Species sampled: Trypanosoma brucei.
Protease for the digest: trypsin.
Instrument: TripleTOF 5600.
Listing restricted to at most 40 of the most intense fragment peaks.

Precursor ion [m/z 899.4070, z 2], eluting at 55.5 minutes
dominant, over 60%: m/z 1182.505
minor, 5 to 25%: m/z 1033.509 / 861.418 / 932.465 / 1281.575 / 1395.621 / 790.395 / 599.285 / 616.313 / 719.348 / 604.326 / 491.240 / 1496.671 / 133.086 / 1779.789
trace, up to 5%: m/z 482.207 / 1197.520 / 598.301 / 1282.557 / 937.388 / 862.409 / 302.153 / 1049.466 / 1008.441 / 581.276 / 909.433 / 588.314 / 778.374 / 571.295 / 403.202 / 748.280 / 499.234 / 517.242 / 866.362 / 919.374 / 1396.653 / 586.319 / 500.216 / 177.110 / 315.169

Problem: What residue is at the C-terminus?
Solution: R (arginine).

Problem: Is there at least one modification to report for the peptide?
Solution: Yes: methylthio (MMTS) blocking on C7.

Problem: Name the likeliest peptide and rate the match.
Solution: GMLTNVC[+45.9877]TAAADINMAR (confident, 99%)

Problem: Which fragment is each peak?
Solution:
491.240: y4
604.326: y5
719.348: y6
790.395: y7
861.418: y8
932.465: y9
1033.509: y10
1182.505: y11
1281.575: y12
1395.621: y13
1496.671: y14
302.153: b3
403.202: b4
517.242: b5
616.313: b6
866.362: b8
937.388: b9
1008.441: b10
499.234: b5-H2O
500.216: b5-NH3
598.301: b6-H2O
599.285: b6-NH3
748.280: b7-NH3
919.374: b9-H2O
588.314: a6
315.169: internal TNV
862.409: y8 13C
1282.557: y12 13C

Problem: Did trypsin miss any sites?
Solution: None were missed.